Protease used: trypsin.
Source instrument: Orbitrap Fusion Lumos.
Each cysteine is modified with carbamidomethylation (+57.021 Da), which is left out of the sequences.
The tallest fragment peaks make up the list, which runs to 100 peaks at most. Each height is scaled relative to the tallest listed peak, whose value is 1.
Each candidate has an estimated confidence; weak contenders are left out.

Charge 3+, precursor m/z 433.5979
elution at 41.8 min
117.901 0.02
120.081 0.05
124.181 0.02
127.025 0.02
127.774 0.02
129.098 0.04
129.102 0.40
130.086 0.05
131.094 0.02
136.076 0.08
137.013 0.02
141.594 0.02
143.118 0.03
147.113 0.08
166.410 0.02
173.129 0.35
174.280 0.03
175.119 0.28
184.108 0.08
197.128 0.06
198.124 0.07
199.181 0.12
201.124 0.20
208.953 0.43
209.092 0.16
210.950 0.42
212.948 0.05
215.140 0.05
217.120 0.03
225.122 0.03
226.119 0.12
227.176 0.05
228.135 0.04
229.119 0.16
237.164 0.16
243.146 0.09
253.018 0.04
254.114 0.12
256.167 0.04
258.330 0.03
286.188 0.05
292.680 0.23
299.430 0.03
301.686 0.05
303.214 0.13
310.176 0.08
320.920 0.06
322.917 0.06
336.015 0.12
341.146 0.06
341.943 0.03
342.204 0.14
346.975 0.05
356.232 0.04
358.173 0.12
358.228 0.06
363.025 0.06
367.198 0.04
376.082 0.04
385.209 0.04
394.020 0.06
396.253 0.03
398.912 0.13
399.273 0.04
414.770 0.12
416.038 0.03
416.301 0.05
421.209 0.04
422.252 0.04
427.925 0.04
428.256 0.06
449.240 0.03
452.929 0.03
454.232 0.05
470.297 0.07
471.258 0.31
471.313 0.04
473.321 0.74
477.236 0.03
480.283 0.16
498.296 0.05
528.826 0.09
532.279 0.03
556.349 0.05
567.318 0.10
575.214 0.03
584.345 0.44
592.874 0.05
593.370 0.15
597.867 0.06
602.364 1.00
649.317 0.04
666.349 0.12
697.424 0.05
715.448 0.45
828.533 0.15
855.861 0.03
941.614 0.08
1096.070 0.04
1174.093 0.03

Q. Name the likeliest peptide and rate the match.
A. NKDILIEGLKR 0.99

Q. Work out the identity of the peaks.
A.
175.119,y1+
199.181,IL-CO internal
201.124,DI-CO internal
226.119,b2-NH3+
227.176,IL internal
229.119,DI internal
237.164,y4++
243.146,b2+
286.188,y2-NH3+
292.680,y5-H2O++
301.686,y5++
303.214,y2+
341.146,b3-NH3+
342.204,DIL internal
358.173,b3+
358.228,y6++
399.273,y3-NH3+
414.770,y7++
416.301,y3+
427.925,prec-NH3+++
428.256,prec-NH3+++ isotope
454.232,b4-NH3+
470.297,KDIL internal
471.258,b4+
471.313,y8++
473.321,y4+
528.826,y9++
556.349,a5+
567.318,b5-NH3+
584.345,b5+
592.874,y10++
602.364,y5+
697.424,b6+
715.448,y6+
828.533,y7+
941.614,y8+

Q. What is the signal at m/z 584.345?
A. The annotation at m/z 584.345 is b5+, which stands for the first 5 residues (NKDIL), charge 1+.

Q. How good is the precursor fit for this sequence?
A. The m/z should be 433.5979 in theory, so the error is +0.1 ppm.

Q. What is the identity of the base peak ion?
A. What appears at m/z 602.364 is y5+, namely the last 5 residues (EGLKR), charge 1+.

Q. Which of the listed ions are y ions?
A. y1, y2, y3, y4, y5, y6, y7, y8, y9 and y10.